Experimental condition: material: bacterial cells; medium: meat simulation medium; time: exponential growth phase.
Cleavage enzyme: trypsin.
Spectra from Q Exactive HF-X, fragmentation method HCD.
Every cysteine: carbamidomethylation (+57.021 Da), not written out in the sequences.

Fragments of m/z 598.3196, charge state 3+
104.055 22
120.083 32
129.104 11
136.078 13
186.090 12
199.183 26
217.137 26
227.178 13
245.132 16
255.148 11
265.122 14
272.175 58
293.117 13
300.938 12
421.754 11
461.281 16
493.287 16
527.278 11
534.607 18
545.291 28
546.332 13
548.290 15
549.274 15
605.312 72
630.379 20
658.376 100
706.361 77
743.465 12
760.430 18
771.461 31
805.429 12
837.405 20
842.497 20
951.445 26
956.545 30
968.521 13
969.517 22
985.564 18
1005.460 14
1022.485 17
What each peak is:
- 272.18: y2
- 548.29: y4
- 605.31: y5
- 706.36: y6
- 837.41: y7
- 951.45: y8
- 1022.49: y9
- 545.29: b5
- 658.38: b6
- 771.46: b7
- 842.50: b8
- 421.75: b8²⁺
- 956.55: b9
- 255.15: y2-NH3
- 1005.46: y9-NH3
- 527.28: b5-H2O
- 630.38: a6
- 743.47: a7
- 186.09: AN internal
- 199.18: II-CO internal
- 217.14: FP-CO internal
- 227.18: II internal
- 245.13: FP internal
- 104.06: M immonium
- 120.08: F immonium
Proposed peptide: RFPGSIIANMTGFEPR
Match probability: 99%
Elemental formula: C80H125N23O22S; Theoretical neutral mass: 1791.9090 Da; Intensity explained: 76%; Organism: Carnobacterium maltaromaticum; Observed mass: 1791.937 Da; Order taken from the database: R1-S5, F13-E14, P15-R16